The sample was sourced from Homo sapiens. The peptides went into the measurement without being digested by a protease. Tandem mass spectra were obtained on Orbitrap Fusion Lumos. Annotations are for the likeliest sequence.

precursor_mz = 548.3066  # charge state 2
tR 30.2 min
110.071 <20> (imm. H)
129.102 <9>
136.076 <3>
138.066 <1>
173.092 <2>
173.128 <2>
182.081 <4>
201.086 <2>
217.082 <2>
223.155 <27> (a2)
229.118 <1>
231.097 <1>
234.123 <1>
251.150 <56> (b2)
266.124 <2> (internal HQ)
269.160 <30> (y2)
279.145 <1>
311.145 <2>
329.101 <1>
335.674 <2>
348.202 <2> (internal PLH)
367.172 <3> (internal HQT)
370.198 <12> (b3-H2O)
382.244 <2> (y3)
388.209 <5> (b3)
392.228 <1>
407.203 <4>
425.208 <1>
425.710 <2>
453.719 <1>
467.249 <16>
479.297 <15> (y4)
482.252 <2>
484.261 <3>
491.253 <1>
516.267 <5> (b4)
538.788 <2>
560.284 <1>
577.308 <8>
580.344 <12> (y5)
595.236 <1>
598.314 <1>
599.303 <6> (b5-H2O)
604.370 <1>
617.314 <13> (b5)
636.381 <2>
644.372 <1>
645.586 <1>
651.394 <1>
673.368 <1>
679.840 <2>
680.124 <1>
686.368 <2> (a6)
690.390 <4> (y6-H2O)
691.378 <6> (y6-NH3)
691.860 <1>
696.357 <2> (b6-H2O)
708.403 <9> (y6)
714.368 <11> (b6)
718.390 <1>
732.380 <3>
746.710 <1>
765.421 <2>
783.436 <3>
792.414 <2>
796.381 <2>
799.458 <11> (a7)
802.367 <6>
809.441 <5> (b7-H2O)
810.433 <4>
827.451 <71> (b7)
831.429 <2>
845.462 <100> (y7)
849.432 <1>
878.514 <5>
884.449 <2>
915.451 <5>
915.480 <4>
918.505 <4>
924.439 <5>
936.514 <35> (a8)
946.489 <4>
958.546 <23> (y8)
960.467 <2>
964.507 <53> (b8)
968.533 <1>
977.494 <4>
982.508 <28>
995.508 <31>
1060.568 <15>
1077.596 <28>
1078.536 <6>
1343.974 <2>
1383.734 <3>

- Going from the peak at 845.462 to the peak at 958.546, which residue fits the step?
  The gap equals 113.084 and corresponds to leucine or isoleucine (L/I), which has a residue mass of 113.084.

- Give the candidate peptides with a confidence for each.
  HLHQTPLHL [0.99]

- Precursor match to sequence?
  m/z calculated: 548.3065. Resulting error: +0.1 ppm.

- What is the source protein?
  Nuclear factor NF-kappa-B p100 subunit (NFKB2, Q00653), residues 525 to 533.